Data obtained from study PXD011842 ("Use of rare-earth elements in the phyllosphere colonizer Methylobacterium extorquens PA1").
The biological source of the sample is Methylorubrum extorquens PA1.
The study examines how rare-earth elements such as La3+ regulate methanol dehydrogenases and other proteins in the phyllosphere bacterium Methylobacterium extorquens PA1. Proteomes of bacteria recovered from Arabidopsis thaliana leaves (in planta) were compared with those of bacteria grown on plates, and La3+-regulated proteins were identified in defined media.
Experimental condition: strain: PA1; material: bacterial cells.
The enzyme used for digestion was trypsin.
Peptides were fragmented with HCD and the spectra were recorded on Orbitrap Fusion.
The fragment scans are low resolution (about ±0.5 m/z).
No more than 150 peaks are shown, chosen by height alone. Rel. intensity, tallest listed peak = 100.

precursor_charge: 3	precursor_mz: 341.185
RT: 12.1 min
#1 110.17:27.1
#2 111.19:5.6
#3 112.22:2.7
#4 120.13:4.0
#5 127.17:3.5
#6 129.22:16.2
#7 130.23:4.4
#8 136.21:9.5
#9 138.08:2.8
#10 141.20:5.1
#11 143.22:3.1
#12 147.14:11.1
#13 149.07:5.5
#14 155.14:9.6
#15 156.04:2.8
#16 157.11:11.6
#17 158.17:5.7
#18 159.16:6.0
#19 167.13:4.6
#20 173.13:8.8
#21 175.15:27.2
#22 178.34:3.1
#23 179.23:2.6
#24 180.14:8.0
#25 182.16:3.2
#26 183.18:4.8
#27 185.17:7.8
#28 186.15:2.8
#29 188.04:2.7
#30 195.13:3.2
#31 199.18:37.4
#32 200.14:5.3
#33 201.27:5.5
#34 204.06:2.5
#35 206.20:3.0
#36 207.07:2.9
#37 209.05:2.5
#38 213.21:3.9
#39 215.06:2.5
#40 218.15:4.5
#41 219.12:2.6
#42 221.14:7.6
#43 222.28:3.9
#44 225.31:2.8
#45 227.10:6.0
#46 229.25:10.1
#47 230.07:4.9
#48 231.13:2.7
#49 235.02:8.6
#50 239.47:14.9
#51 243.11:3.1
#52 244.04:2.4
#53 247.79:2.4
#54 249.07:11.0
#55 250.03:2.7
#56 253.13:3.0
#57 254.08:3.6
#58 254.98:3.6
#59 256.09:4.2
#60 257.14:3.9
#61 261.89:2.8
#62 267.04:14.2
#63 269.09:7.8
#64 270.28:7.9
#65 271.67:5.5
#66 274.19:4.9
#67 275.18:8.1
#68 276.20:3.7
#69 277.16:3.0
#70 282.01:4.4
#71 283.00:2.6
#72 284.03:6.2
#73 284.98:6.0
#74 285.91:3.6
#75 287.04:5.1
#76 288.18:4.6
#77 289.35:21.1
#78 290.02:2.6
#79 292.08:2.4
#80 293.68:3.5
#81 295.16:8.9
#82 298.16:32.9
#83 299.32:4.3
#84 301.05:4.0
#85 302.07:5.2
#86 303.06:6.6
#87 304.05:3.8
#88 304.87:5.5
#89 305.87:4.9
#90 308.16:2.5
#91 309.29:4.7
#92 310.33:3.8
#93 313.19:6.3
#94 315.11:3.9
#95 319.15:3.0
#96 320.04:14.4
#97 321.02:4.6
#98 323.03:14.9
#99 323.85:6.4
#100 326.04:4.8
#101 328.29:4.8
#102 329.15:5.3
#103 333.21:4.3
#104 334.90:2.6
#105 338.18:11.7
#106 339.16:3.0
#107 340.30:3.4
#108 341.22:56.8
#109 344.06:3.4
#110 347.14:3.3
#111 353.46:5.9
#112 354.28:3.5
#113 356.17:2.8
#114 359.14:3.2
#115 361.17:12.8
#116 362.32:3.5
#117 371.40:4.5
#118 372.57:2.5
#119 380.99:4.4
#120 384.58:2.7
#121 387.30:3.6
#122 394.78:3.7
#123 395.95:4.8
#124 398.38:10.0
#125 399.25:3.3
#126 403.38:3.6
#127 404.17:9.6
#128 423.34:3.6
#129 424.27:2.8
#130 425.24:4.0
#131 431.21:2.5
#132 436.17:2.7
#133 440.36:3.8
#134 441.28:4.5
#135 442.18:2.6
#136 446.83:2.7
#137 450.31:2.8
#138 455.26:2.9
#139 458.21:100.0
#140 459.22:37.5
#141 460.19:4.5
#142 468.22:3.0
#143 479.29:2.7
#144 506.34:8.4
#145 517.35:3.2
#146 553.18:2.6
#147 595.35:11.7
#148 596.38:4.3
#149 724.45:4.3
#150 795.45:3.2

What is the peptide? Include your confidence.
1) LIAEHPGER [99%]

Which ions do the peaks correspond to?
y(4) at 458.21 | y(4) isotope at 459.22 | a(2) at 199.18 | b(3) or y(5) 2+ at 298.16 | y(1) at 175.15 | imm. H at 110.17 | y(5)-H2O 2+ at 289.35 | y(3) at 361.17 | y(5) at 595.35 | y(1)-H2O at 157.11 | y(7) 2+ at 398.38 | y(5) isotope at 596.38 | y(3) isotope at 362.32